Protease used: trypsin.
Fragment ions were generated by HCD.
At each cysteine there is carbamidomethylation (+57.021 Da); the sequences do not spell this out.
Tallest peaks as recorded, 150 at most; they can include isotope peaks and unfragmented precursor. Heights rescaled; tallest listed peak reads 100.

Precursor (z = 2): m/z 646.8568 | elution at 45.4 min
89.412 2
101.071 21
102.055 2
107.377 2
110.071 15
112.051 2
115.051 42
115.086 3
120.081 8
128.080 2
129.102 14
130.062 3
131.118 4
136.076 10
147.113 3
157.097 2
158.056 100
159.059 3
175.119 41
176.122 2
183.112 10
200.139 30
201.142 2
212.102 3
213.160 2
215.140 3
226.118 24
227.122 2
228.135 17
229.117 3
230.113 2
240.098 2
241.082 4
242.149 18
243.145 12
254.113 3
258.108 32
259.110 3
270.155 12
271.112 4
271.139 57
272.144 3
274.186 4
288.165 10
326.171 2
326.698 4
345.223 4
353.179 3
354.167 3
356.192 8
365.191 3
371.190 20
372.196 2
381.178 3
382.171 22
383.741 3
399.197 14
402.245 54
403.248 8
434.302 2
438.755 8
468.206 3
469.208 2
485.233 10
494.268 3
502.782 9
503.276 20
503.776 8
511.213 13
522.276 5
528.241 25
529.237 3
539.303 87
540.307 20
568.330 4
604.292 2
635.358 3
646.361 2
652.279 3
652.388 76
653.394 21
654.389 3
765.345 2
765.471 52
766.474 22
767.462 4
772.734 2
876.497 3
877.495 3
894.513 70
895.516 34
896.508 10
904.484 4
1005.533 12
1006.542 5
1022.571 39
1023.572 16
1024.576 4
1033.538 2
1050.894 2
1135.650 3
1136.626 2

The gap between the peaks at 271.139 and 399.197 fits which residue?
Here the gap is 128.058, a match for glutamine (Q) with its residue mass of 128.059.

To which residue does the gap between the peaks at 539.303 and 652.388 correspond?
gap=113.085; residue=leucine or isoleucine (L/I); residue mass=113.084

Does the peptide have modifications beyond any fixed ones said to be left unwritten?
Reportable modification: yes; carbamylation on the N-terminus.

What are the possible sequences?
1. [Carbamyl]-NLQEILHGAVR: 0.99

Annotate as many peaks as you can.
101.07 = imm Q; 102.06 = imm E; 110.07 = imm H; 130.06 = a1; 158.06 = b1; 159.06 = b1 isotope; 175.12 = y1; 176.12 = y1 isotope; 228.14 = int(GAV); 230.11 = int(QE-CO); 240.10 = int(QE-H2O); 242.15 = int(LQ); 243.15 = a2; 254.11 = b2-NH3; 258.11 = int(QE); 259.11 = int(QE) isotope; 270.16 = y5++; 271.14 = b2; 272.14 = b2 isotope; 274.19 = y2; 326.70 = y6++; 345.22 = y3; 353.18 = int(LQE-H2O); 365.19 = int(HGAV); 371.19 = int(LQE); 372.20 = int(LQE) isotope; 382.17 = b3-NH3; 399.20 = b3; 402.25 = y4; 403.25 = y4 isotope; 438.76 = y8-H2O++; 502.78 = y9-H2O++; 503.28 = y9-NH3++; 503.78 = y9-NH3++ isotope; 511.21 = b4-NH3; 522.28 = y5-NH3; 528.24 = b4; 539.30 = y5; 540.31 = y5 isotope; 568.33 = y10++; 635.36 = y6-NH3; 652.39 = y6; 653.39 = y6 isotope; 765.47 = y7; 766.47 = y7 isotope; 876.50 = y8-H2O; 877.50 = y8-H2O isotope; 894.51 = y8; 895.52 = y8 isotope; 1022.57 = y9; 1023.57 = y9 isotope; 1024.58 = y9 2nd isotope; 1135.65 = y10

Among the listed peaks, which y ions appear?
y1, y2, y3, y4, y5, y6, y7, y8, y9 and y10.

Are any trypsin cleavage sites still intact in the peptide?
Zero missed sites.

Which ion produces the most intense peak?
m/z 158.056, ion b1, the first residue (N), charge 1+.

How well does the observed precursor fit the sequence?
The calculated value is m/z 646.8571, and the resulting error is -0.5 ppm.